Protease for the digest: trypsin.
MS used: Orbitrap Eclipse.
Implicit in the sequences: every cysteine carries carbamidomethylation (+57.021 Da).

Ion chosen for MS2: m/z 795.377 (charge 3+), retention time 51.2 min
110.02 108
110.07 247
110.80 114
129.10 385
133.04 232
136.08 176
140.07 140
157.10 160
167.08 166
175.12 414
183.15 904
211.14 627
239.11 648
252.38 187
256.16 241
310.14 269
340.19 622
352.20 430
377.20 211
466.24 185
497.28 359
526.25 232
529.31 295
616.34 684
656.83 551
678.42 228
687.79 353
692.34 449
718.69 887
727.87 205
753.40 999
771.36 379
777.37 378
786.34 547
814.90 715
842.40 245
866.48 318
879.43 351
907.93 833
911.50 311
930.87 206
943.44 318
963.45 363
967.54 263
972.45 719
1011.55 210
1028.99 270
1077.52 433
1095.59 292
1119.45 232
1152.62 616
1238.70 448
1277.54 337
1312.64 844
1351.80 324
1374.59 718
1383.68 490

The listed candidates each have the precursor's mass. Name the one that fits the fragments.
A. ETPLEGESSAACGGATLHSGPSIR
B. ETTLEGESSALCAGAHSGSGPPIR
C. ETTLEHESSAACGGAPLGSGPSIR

A - ETPLEGESSAACGGATLHSGPSIR. Matches among the b and y ions: 20 for A, 2 for B and 5 for C.

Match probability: 0.99
Peak identities: {"imm. H": 110.07, "imm. C(cam)": 133.04, "y1+": 175.12, "internal-PL-CO": 183.15, "internal-PL": 211.14, "b3-H2O+": 310.14, "internal-PLE": 340.19, "internal-TLH": 352.20, "y7++": 377.20, "internal-PLEGE": 526.25, "y5+": 529.31, "y6+": 616.34, "y13++": 656.83, "y14++": 692.34, "y22+++": 718.69, "y15++": 727.87, "y7+": 753.40, "y17++": 814.90, "y8+": 866.48, "y18++": 879.43, "y19++": 907.93, "y20-H2O++": 963.45, "y9+": 967.54, "y20++": 972.45, "y21++": 1028.99, "y22++": 1077.52, "y11+": 1095.59, "y12+": 1152.62, "y13+": 1312.64, "y14+": 1383.68}